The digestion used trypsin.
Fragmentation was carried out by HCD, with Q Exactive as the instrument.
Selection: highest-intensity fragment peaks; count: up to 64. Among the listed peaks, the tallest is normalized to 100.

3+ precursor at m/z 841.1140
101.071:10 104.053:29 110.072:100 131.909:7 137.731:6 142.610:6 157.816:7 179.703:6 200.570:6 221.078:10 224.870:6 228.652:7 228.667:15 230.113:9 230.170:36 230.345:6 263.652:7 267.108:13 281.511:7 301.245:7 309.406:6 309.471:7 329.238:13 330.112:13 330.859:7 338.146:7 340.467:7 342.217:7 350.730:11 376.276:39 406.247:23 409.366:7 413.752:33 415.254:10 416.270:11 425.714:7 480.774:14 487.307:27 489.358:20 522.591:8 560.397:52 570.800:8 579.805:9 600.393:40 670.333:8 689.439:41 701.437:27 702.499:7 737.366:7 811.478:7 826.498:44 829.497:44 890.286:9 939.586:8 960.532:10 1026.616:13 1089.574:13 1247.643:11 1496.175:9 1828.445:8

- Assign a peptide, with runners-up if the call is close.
  (tmt)-VSALTQMESAC(mmts)VSIHEALK(tmt) 0.99

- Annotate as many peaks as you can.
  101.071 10 immonium Q
104.053 29 immonium M
110.072 100 immonium H
131.909 7 ?
137.731 6 ?
142.610 6 ?
157.816 7 ?
179.703 6 ?
200.570 6 ?
221.078 10 ?
224.870 6 ?
228.652 7 ?
228.667 15 ?
230.113 9 int TQ
230.170 36 intact tag
230.345 6 ?
263.652 7 ?
267.108 13 int HE
281.511 7 ?
301.245 7 a1
309.406 6 ?
309.471 7 ?
329.238 13 b1
330.112 13 ?
330.859 7 ?
338.146 7 int HEA
340.467 7 ?
342.217 7 ?
350.730 11 ?
376.276 39 y1
406.247 23 ?
409.366 7 ?
413.752 33 y5 2+
415.254 10 ?
416.270 11 b2
425.714 7 ?
480.774 14 ?
487.307 27 b3
489.358 20 y2
522.591 8 ?
560.397 52 y3
570.800 8 ?
579.805 9 ?
600.393 40 b4
670.333 8 ?
689.439 41 y4
701.437 27 b5
702.499 7 ?
737.366 7 ?
811.478 7 b6-H2O
826.498 44 y5
829.497 44 b6
890.286 9 ?
939.586 8 y6
960.532 10 b7
1026.616 13 y7
1089.574 13 b8
1247.643 11 b10
1496.175 9 ?
1828.445 8 ?

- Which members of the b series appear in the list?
  b1, b2, b3, b4, b5, b6, b7, b8 and b10.

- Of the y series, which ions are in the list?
  y1, y2, y3, y4, y5, y6 and y7.

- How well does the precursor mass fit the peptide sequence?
  Using the theoretical m/z of 841.1125, one obtains an error of +1.8 ppm.